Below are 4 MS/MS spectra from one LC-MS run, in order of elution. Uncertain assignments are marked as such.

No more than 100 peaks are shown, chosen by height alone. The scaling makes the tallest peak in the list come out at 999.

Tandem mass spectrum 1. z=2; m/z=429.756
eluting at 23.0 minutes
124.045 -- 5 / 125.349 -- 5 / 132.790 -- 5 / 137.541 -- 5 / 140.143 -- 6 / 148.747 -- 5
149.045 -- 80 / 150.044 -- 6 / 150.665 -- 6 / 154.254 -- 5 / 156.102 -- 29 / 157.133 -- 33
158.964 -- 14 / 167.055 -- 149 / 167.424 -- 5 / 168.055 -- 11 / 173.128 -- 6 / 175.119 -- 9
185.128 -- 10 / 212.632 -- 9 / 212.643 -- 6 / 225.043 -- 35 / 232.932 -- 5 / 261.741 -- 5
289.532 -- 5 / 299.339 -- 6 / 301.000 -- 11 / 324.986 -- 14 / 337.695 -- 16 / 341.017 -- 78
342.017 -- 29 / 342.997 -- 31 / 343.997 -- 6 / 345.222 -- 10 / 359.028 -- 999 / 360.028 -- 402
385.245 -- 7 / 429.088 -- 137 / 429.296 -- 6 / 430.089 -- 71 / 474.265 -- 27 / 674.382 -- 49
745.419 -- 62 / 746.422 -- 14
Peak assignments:
| m/z | ion |
|---|---|
| 175.119 | y1 +R |
| 345.222 | y3 +GI |
| 474.265 | y4 +E |
| 674.382 | y5 +K(lac) |
| 337.695 | y5^2+ |
| 745.419 | y6 +A |
| 185.128 | b2 +LA |
| 385.245 | b3 +K(lac) |
| 157.133 | a2 |
| 746.422 | y6 isotope |
Suggested sequence: LAK(lac)EGIR
Conf.: 40%
Next best: n/a

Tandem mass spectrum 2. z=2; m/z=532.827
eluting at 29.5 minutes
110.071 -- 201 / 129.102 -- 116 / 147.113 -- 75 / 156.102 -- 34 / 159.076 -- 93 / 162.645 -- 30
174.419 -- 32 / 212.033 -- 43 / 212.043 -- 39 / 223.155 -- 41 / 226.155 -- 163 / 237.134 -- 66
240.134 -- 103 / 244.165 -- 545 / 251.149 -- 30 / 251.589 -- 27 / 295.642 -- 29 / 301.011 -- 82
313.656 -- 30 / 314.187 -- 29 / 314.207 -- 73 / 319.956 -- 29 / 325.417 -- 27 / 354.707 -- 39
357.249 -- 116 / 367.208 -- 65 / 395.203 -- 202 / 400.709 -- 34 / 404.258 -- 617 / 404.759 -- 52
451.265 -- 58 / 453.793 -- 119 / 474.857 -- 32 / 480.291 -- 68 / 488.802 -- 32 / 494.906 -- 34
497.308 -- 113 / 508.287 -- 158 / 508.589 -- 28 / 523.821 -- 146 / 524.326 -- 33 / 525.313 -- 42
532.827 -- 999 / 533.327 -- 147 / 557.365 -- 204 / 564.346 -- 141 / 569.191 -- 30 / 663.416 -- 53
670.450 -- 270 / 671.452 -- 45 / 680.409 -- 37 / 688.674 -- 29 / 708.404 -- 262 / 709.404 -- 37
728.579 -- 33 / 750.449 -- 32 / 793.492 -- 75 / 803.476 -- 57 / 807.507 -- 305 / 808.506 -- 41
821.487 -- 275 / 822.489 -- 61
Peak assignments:
| m/z | ion |
|---|---|
| 147.113 | y1 +K |
| 244.165 | y2 +P |
| 357.249 | y3 +L |
| 557.365 | y4 +K(lac) |
| 670.450 | y5 +I |
| 807.507 | y6 +H |
| 404.258 | y6^2+ |
| 453.793 | y7^2+ +V |
| 497.308 | y8^2+ +S |
| 159.076 | b2 +AS |
| 395.203 | b4 +VH |
| 508.287 | b5 +I |
| 708.404 | b6 +K(lac) |
| 354.707 | b6^2+ |
| 821.487 | b7 +L |
| 129.102 | y1-H2O |
| 226.155 | y2-H2O |
| 240.134 | b3-H2O |
| 803.476 | b7-H2O |
| 451.265 | b8-NH3^2+ |
| 367.208 | a4 |
| 480.291 | a5 |
| 680.409 | a6 |
| 793.492 | a7 |
| 523.821 | prec-H2O^2+ |
| 532.827 | prec^2+ |
| 223.155 | int HI-CO |
| 237.134 | int VH |
| 251.149 | int HI |
| 314.207 | int IK(lac) |
| 564.346 | int HIK(lac)L |
| 110.071 | imm(H) |
| 404.759 | y6^2+ isotope |
| 524.326 | prec-H2O^2+ isotope |
| 533.327 | prec^2+ isotope |
| 671.452 | y5 isotope |
| 709.404 | b6 isotope |
| 808.506 | y6 isotope |
| 822.489 | b7 isotope |
Suggested sequence: ASVHIK(lac)LPK
Conf.: 90%
Next best: n/a

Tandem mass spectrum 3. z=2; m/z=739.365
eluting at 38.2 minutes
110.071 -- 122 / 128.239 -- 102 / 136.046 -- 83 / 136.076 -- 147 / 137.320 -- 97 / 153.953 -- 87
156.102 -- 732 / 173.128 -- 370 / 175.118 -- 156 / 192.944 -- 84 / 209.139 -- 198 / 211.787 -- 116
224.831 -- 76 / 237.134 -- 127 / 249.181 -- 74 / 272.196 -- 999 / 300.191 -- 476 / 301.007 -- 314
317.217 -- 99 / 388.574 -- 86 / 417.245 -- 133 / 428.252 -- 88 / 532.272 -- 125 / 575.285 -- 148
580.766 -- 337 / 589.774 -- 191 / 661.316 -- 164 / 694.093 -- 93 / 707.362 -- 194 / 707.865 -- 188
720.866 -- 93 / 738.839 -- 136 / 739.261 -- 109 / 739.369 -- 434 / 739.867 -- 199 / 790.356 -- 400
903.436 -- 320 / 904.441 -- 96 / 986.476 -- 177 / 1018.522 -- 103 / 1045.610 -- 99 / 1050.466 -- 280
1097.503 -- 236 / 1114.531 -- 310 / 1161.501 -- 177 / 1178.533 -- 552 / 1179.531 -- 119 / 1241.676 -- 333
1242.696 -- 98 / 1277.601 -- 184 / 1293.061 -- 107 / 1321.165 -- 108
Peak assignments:
| m/z | ion |
|---|---|
| 175.118 | y1 +R |
| 417.245 | y3 +LE |
| 532.272 | y4 +D |
| 661.316 | y5 +E |
| 790.356 | y6 +E |
| 903.436 | y7 +I |
| 1050.466 | y8 +M(ox) |
| 1178.533 | y9 +Q |
| 589.774 | y9^2+ |
| 1277.601 | y10 +V |
| 300.191 | b2 +K(lac)V |
| 428.252 | b3 +Q |
| 575.285 | b4 +M(ox) |
| 986.476 | y8-CH4SO |
| 1114.531 | y9-CH4SO |
| 1161.501 | y9-NH3 |
| 580.766 | y9-H2O^2+ |
| 173.128 | a1 |
| 272.196 | a2 |
| 707.362 | prec-CH4SO^2+ |
| 707.865 | prec-CH4SO^2+ isotope |
| 904.441 | y7 isotope |
| 1179.531 | y9 isotope |
Suggested sequence: K(lac)VQM(ox)IEEDLER
Conf.: 90%
Next best: n/a

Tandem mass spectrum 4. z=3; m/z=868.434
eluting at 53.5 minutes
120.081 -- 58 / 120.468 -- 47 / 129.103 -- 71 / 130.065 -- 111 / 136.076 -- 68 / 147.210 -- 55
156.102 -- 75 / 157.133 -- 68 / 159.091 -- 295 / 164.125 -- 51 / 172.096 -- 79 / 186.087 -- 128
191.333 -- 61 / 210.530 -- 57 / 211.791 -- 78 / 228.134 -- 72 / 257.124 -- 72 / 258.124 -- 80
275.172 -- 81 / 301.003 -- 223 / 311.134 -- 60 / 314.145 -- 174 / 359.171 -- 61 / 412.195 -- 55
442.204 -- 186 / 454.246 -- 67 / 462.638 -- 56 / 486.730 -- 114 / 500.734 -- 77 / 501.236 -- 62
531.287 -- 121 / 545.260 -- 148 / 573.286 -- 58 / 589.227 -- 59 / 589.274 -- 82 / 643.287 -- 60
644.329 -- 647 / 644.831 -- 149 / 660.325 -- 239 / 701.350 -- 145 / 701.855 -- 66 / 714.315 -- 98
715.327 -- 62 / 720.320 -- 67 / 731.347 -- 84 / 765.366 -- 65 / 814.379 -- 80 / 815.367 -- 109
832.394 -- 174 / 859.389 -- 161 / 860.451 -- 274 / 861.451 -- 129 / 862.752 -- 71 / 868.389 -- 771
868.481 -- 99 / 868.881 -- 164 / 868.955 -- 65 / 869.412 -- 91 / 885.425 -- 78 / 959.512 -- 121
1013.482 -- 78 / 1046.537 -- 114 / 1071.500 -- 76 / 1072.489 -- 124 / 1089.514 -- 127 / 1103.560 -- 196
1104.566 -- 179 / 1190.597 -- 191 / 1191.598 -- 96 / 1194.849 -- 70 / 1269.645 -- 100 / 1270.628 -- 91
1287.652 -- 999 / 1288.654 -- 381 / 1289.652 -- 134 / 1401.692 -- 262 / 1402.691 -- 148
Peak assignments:
| m/z | ion |
|---|---|
| 275.172 | y2 +QK |
| 531.287 | y4 +QQ |
| 660.325 | y5 +E |
| 860.451 | y6 +K(lac) |
| 959.512 | y7 +V |
| 1046.537 | y8 +S |
| 1103.560 | y9 +G |
| 1190.597 | y10 +S |
| 1287.652 | y11 +P |
| 644.329 | y11^2+ |
| 1401.692 | y12 +N |
| 701.350 | y12^2+ |
| 186.087 | b2 +NA |
| 314.145 | b3 +Q |
| 442.204 | b4 +Q |
| 589.274 | b5 +F |
| 731.347 | b7 +AA |
| 832.394 | b8 +T |
| 1089.514 | b10 +WA |
| 129.103 | y1-H2O |
| 1269.645 | y11-H2O |
| 1270.628 | y11-NH3 |
| 643.287 | b6-NH3 |
| 714.315 | b7-NH3 |
| 814.379 | b8-H2O |
| 815.367 | b8-NH3 |
| 1071.500 | b10-H2O |
| 1072.489 | b10-NH3 |
| 862.752 | prec-NH3^3+ |
| 228.134 | int IN |
| 257.124 | int QQ |
| 258.124 | int WA |
| 359.171 | int ATW |
| 120.081 | imm(F) |
| 159.091 | imm(W) |
| 644.831 | y11^2+ isotope |
| 701.855 | y12^2+ isotope |
| 861.451 | y6 isotope |
| 1104.566 | y9 isotope |
| 1191.598 | y10 isotope |
| 1288.654 | y11 isotope |
| 1289.652 | y11 2nd isotope |
| 1402.691 | y12 isotope |
Suggested sequence: NAQQFAATWAINPSGSVK(lac)EQQQK
Conf.: 90%
Next best: n/a

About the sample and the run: Species sampled: Frankliniella sp. BIOUG14947-G11. Whole thrips ground in liquid nitrogen, urea lysis, TCA precipitation, trypsin digestion, anti-L-lactyllysine antibody immunoaffinity enrichment; nanoLC reversed-phase C18, 60 min gradient, Orbitrap data-dependent MS/MS (HCD). Peptides were generated by digestion with trypsin. The instrument in this experiment was Q Exactive HF; ions were fragmented by HCD.